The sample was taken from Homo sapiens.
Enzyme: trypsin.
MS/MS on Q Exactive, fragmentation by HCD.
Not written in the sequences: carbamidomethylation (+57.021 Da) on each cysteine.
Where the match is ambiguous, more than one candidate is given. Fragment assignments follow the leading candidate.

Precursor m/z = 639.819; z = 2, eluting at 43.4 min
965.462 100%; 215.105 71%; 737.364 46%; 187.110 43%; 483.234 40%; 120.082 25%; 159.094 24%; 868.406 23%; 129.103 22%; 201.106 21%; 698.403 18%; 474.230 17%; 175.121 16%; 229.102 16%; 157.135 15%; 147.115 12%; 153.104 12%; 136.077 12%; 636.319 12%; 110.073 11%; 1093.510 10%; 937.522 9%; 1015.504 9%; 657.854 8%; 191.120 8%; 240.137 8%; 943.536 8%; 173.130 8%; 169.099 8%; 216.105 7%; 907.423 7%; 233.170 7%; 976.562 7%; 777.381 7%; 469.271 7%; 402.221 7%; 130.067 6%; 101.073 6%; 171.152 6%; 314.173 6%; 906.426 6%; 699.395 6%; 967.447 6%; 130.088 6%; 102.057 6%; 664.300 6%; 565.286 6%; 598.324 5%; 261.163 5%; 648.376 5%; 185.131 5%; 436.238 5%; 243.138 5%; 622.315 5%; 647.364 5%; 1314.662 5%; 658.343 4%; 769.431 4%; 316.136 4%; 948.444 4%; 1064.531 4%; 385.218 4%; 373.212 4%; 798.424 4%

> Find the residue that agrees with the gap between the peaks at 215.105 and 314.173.
A difference of 99.068 is observed; it matches valine (V), residue mass 99.068.

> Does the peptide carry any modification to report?
No, there is none to report.

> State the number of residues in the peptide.
Length: 11 residues.

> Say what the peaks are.
175.121  y1
436.238  y3
636.319  y5
737.364  y6
868.406  y7
965.462  y8
483.234  y8(2+)
1064.531  y9
215.105  b2
314.173  b3
474.230  y8-18(2+)
187.110  a2
201.106  int(PM-28)
229.102  int(PM)
102.057  imm E
120.082  imm F

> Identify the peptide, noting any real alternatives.
DVVPMTAENFR
Confidence: firm, 99%

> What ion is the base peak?
It is y8 at m/z 965.462: the last 8 residues (PMTAENFR), charge 1+.

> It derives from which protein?
Peptidyl-prolyl cis-trans isomerase E (PPIE, Q9UNP9), residues 163 to 173.

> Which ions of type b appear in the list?
b2 and b3.

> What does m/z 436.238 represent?
m/z: 436.238 | Ion: y3 | Description: the last 3 residues (NFR), charge 1+